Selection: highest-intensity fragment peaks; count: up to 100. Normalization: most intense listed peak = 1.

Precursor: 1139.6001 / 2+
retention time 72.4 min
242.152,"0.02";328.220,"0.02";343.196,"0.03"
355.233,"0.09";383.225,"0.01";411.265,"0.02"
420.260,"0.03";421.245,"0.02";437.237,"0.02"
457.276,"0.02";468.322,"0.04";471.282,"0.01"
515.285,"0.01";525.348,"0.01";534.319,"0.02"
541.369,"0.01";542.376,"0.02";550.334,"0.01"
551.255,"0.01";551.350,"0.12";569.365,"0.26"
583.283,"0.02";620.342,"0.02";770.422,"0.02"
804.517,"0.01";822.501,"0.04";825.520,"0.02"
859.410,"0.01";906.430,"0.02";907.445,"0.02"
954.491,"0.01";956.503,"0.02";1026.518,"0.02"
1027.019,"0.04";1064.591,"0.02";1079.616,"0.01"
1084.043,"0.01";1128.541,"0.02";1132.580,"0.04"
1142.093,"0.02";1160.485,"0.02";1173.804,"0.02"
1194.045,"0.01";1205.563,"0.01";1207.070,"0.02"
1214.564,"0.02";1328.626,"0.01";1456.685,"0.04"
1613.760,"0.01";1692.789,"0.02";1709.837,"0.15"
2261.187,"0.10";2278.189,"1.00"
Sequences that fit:
#1 LLQLTPGVQNSGDANGYLYVR (high, 90%)
PTMs: none
Molecular formula: C101H160N28O32
Error: +4.5 ppm
Explained intensity: 75%
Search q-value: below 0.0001
Observed mass: 2277.186 Da
Order taken from the database: P6-V8, S11-N15, G16-Y17, L18-R21
Matched peaks: parent at 2278.189, b5 at 569.365, y16 at 1709.837, b5-H2O at 551.350, b3 at 355.233, y19++ iso1 at 1027.019, y13 at 1456.685, b8 at 822.501, b4 at 468.322, int(QLT) at 343.196, int(PGVQNS) at 583.283, y19++ at 1026.518, y6 at 770.422, y11 at 1214.564, b10 at 1064.591, y16-NH3 at 1692.789, y12 at 1328.626, a5 at 541.369, y4 at 550.334

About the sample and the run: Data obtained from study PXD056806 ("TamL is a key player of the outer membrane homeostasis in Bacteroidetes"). The sample material stems from Flavobacterium johnsoniae. Sample details: medium: CYE medium. Peptides were generated by digestion with trypsin. Measured on timsTOF Pro.